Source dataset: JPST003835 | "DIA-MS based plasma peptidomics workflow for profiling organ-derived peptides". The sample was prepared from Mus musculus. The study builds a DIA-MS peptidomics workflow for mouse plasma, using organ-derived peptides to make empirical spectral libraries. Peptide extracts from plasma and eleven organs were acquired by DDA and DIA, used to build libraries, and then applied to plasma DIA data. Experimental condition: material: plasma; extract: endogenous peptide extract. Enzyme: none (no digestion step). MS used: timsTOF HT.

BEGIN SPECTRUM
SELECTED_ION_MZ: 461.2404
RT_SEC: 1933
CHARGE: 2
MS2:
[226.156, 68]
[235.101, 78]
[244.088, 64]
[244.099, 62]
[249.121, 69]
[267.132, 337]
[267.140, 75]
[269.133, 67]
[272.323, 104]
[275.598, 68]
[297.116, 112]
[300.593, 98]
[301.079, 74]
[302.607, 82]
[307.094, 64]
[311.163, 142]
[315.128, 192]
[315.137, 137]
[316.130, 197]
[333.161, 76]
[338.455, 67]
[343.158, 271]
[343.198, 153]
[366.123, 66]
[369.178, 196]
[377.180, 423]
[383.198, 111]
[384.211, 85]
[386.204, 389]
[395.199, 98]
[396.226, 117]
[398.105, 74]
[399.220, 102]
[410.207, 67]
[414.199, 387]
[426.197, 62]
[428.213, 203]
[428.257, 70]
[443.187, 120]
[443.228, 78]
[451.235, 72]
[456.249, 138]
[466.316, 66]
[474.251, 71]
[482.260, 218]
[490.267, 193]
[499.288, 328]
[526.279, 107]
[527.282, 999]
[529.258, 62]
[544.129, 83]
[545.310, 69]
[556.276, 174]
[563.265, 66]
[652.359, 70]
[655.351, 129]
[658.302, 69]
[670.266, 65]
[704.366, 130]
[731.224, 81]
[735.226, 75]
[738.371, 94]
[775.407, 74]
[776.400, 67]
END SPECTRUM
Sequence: AGADVLQTF (95%)
PTMs: none
Calculated mass: 920.4603 Da
Precursor mass error: +6.4 ppm
Explained intensity: 52%
Protein's organism: Mus musculus
Assignments: 249.121 (y2-H2O); 267.132 (y2); 297.116 (b4-H2O); 315.128 (b4); 343.158 (GADV internal); 343.198 (LQT internal); 377.180 (y3-H2O); 386.204 (a5); 395.199 (y3); 399.220 (ADVL internal); 414.199 (b5); 456.249 (DVLQ internal); 490.267 (y4-H2O); 499.288 (a6); 527.282 (b6); 655.351 (b7); 704.366 (y6-H2O); 738.371 (b8-H2O); 775.407 (y7-H2O)